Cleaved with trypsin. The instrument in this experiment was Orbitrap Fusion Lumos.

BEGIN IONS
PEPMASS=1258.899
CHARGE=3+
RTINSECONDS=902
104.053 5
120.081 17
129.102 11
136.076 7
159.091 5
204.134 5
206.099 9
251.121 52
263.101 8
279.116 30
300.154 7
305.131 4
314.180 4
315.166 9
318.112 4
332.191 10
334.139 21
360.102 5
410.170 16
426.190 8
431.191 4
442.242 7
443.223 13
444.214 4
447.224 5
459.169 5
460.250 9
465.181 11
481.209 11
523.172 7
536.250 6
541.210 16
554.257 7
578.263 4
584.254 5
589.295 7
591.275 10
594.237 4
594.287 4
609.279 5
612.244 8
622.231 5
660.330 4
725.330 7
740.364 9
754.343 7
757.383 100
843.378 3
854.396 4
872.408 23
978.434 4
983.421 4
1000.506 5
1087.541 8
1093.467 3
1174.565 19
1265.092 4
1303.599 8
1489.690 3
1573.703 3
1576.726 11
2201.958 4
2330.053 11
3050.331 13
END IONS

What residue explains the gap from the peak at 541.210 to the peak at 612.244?
The two peaks differ by 71.034; this matches alanine (A), residue mass 71.037.

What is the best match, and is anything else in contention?
MFFDALYDEDVVKEDAFYSWESSKDPAEQQGK (99%)

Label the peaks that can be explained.
y7 757.383, a2 251.121, b2 279.116, y8 872.408, int(FDA) 334.139, y11 1174.565, imm(F) 120.081, int(FFD) 410.170, b4 541.210, y26 3050.331, y4-NH3 443.223, y1-H2O 129.102, y14 1576.726, int(FFDA) 481.209, y20 2330.053, y3 332.191, y3-NH3 315.166, y7-NH3 740.364, y4 460.250, b5 612.244, int(FD) 263.101, b3 426.190, y12 1303.599, y10 1087.541, int(PAEQQ) 554.257, y5 589.295, y4-H2O 442.242, b6 725.330, imm(Y) 136.076, int(DAL) 300.154, y2 204.134, a5 584.254, imm(W) 159.091, int(FDAL) 447.224, y9 1000.506, imm(M) 104.053, int(DED) 360.102, int(DEDV) 459.169, y3-H2O 314.180, y6 660.330, y8-H2O 854.396, y19 2201.958, b5-H2O 594.237, b13 1573.703, y13 1489.690, b14-NH3^2+ 843.378

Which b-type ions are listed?
b2, b3, b4, b5, b6 and b13.